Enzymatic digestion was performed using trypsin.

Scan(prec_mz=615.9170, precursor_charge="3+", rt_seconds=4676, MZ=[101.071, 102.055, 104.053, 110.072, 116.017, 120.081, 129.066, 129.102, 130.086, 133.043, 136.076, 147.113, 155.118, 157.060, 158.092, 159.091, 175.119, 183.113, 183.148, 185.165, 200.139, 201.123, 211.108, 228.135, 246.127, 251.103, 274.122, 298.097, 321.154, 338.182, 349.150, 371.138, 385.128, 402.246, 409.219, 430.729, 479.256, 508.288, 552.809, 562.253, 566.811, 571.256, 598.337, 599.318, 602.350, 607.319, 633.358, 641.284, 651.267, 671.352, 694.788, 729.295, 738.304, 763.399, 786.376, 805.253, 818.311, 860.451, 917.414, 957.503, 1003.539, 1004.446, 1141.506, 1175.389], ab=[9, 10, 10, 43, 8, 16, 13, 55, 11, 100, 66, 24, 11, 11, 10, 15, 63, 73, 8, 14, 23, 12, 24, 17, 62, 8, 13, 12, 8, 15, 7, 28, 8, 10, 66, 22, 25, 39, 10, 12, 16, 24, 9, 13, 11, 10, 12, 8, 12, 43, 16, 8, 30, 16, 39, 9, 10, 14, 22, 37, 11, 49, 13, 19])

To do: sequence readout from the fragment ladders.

Precursor: m/z 615.9170; charge: 3+; neutral mass: 1844.729 Da.

y series read C-terminus first; origin at water plus a proton (19.018):
y1 175.119: +156.101 = R
y2 338.182: +163.063 = Y
y3 409.219: +71.037 = A
y4 508.288: +99.069 = V
y5 671.352: +163.064 = Y
y6 786.376: +115.024 = D
y7 917.414: +131.038 = M
y8 1004.446: +87.032 = S
y9 1141.506: +137.060 = H
From: last y ion; to: whole peptide (MH+); difference: 704.23 = an unresolved gap

b series | from N-terminus | start H+ (1.007):
b? 211.108: +210.101 = an unresolved gap
b? 371.138: +160.030 = C(+57.02)
b? 1175.389: +804.251 = an unresolved gap

Given the precursor mass, the b ion at 371.138 and the y ion at 1141.506 break bonds that are 334.10 apart: an unresolved gap

So far the sequence reads [210.101]C(+57.02)[334.10]HSMDYVAYR, with masses in place of the unread parts.

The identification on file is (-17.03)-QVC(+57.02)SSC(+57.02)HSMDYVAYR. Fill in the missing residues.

(-17.03)-QV accounts for the 210.101 gap (calc. 210.100).
SSC(+57.02) accounts for the 334.10 gap (calc. 334.095).
The whole peptide comes to 1844.728 Da, against 1844.729 measured.

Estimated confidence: secure, 99%
Fragment annotation:
- 175.119: y1+
- 338.182: y2+
- 409.219: y3+
- 508.288: y4+
- 671.352: y5+
- 786.376: y6+
- 917.414: y7+
- 1004.446: y8+
- 1141.506: y9+
- 571.256: y9++
- 651.267: y10++
- 694.788: y11++
- 738.304: y12++
- 818.311: y13++
- 211.108: b2+
- 371.138: b3+
- 1175.389: b10+
- 158.092: y1-NH3+
- 321.154: y2-NH3+
- 562.253: y9-H2O++
- 729.295: y12-H2O++
- 183.113: a2+
- 298.097: int. C(+57.02)H
- 385.128: int. SC(+57.02)H
- 101.071: Imm-Q
- 104.053: Imm-M
- 110.072: Imm-H
- 133.043: Imm-C(cam)
- 136.076: Imm-Y